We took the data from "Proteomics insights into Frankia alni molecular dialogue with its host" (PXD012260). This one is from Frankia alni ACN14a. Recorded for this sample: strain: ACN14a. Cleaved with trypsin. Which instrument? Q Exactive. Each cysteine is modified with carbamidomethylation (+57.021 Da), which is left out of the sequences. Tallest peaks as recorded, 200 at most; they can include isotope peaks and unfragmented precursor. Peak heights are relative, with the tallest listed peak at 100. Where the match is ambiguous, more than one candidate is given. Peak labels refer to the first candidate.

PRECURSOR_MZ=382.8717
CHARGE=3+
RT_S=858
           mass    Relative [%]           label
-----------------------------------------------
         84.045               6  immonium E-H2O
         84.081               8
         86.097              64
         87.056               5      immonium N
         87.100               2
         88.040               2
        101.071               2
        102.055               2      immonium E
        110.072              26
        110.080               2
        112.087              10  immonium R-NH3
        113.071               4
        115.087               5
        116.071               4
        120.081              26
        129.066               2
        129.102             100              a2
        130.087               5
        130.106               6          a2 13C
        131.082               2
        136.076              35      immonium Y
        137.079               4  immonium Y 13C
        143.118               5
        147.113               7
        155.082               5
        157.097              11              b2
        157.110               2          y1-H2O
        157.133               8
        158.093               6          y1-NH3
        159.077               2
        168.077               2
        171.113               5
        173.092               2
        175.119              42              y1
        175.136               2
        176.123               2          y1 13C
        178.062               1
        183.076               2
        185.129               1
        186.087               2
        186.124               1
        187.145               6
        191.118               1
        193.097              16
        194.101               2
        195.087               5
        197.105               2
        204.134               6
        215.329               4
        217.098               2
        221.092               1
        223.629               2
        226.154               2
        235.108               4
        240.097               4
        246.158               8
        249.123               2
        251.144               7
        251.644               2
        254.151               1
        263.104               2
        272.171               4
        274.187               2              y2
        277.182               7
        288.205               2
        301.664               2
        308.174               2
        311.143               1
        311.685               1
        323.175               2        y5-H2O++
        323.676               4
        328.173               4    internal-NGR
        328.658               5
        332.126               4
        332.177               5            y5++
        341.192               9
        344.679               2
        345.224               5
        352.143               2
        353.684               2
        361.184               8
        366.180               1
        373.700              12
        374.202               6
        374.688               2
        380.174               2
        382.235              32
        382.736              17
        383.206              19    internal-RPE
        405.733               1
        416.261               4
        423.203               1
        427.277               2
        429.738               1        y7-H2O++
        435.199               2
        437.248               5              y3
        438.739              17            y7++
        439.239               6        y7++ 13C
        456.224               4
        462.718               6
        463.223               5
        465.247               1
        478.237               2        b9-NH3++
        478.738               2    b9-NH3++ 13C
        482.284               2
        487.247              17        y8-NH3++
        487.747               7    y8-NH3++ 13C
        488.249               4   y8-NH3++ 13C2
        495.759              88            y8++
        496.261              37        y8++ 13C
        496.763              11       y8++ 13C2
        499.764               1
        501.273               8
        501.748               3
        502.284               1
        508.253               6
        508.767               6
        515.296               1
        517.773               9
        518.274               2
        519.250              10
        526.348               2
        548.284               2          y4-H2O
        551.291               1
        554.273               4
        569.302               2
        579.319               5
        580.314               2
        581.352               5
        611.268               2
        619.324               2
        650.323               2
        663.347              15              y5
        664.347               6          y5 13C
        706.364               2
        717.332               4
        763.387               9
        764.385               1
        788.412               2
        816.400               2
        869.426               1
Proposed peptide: GVNGRPEYVR - 0.99
Modified residues: none | Calculated monoisotopic mass: 1145.5942 Da | Matched intensity: 48% | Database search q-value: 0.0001 | Source protein: Aldo/keto reductase (FRAAL2328, Q0RNB2) | Neutral mass: 1145.593 Da | Order not shown by the fragments: G1-V2, G4-R5, P6-E7